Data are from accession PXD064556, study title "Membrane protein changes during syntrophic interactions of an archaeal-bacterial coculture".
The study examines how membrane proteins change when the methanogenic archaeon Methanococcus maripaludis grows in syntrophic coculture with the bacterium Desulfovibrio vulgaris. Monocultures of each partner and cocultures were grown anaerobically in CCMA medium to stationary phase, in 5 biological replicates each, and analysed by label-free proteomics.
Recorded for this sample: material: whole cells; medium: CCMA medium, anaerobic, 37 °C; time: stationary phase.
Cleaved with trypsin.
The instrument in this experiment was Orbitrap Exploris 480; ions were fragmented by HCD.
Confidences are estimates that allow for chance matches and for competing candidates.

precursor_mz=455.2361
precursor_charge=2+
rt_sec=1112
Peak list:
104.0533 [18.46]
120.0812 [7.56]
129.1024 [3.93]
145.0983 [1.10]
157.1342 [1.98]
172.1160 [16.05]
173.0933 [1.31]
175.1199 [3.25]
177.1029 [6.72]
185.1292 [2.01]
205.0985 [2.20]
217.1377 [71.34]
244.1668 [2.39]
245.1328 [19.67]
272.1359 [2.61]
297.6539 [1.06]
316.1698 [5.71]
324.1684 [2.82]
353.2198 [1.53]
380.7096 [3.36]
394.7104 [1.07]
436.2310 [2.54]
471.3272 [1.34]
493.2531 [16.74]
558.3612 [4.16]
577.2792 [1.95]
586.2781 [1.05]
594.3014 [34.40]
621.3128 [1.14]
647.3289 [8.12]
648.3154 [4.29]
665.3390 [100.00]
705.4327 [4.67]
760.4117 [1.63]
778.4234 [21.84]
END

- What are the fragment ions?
  104.0533: M immonium, 120.0812: F immonium, 145.0983: int(AT-CO), 157.1342: int(LA-CO), 173.0933: int(AT), 175.1199: y1, 177.1029: int(GF-CO), 185.1292: int(LA), 205.0985: int(GF), 217.1377: a2, 245.1328: b2, 272.1359: y2-NH3, 297.6539: y5(2+), 316.1698: b3, 324.1684: y6-H2O(2+), 380.7096: y7-H2O(2+), 436.2310: y3, 493.2531: y4, 577.2792: y5-NH3, 594.3014: y5, 621.3128: b6, 647.3289: y6-H2O, 648.3154: y6-NH3, 665.3390: y6, 760.4117: y7-H2O, 778.4234: y7

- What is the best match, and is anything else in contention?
  MLATGFNR
Probability: 99%
Alternative assignments: -

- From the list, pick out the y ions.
  y1, y3, y4, y5, y6 and y7.

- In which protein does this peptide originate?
  Transketolase (tkt, Q728S3, Nitratidesulfovibrio vulgaris), residues 132 to 139.